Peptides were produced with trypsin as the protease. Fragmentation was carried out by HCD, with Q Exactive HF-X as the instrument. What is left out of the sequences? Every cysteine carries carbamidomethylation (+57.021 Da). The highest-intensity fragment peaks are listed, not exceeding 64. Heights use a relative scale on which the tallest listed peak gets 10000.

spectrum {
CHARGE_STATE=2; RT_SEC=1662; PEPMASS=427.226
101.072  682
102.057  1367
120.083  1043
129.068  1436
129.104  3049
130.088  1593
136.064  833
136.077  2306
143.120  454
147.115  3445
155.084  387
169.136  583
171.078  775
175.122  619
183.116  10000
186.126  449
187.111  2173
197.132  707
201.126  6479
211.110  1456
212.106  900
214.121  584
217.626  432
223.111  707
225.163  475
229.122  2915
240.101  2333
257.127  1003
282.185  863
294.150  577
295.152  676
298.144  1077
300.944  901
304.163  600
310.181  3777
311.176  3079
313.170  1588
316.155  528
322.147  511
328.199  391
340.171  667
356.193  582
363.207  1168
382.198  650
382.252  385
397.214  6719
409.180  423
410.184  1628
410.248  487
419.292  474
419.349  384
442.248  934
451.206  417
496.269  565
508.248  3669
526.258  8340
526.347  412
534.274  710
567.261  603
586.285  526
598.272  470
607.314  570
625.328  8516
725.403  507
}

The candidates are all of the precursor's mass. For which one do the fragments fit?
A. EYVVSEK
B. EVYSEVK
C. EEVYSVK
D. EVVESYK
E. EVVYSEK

D
Matched b and y ion counts: 1 for A, 3 for B, 2 for C, 6 for D and 4 for E.

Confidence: 99%
Fragment annotation: y1 at 147.115, y2 at 310.181, y3 at 397.214, y4 at 526.258, y5 at 625.328, y5^2+ at 313.170, b2 at 229.122, y1-H2O at 129.104, y1-NH3 at 130.088, y4-H2O at 508.248, y5-H2O at 607.314, y5-H2O^2+ at 304.163, b2-H2O at 211.110, a1 at 102.057, a2 at 201.126, int(VES-H2O) at 298.144, int(VES) at 316.155, immonium Y at 136.077